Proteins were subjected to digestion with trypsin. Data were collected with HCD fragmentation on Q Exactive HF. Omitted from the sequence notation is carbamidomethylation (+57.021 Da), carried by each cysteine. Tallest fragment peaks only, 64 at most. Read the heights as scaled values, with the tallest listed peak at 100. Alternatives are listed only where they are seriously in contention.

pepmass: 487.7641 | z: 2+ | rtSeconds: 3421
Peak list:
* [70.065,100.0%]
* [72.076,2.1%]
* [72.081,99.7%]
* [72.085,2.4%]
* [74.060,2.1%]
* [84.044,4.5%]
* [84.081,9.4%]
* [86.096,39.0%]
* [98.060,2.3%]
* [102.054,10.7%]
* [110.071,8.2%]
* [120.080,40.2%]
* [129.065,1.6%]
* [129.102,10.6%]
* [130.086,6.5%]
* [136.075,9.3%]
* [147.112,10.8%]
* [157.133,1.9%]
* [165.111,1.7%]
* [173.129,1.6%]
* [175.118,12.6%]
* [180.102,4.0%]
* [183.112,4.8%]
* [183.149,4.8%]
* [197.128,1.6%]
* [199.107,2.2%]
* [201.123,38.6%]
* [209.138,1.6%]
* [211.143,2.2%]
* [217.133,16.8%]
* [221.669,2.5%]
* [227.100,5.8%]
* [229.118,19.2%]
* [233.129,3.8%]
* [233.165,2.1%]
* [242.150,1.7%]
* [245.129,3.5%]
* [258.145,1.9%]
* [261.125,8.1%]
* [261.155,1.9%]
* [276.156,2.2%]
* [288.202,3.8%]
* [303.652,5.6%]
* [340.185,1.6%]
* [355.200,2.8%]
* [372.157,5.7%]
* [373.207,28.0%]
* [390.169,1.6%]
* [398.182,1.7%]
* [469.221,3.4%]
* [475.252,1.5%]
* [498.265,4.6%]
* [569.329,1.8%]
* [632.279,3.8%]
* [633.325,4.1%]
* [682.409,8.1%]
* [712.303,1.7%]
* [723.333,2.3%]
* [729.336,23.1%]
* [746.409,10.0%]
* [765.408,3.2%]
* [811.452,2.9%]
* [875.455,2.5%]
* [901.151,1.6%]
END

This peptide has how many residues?
8 residues.

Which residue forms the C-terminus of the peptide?
K (lysine).

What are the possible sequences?
VELM[Oxidation]LPEK, probability 99%

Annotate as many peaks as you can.
147.112 (y1), 276.156 (y2), 373.207 (y3), 633.325 (y5), 746.409 (y6), 875.455 (y7), 229.118 (b2), 129.102 (y1-H2O), 130.086 (y1-NH3), 258.145 (y2-H2O), 355.200 (y3-H2O), 569.329 (y5-CH4SO), 682.409 (y6-CH4SO), 811.452 (y7-CH4SO), 201.123 (a2), 183.149 (internal LP-CO), 199.107 (internal PE-CO), 211.143 (internal LP), 227.100 (internal PE), 233.129 (internal LM[Oxidation]-CO), 261.125 (internal LM[Oxidation]), 340.185 (internal LPE), 372.157 (internal ELM[Oxidation]-H2O), 390.169 (internal ELM[Oxidation]), 70.065 (immonium P), 72.081 (immonium V), 84.044 (immonium E-H2O), 84.081 (immonium K-NH3), 86.096 (immonium L/I), 102.054 (immonium E)

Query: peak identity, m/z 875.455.
For m/z 875.455, the assignment is y7: the last 7 residues (ELMLPEK), charge 1+.

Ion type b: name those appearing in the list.
b2.

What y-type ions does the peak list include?
y1, y2, y3, y5, y6 and y7.

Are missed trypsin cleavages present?
It has none.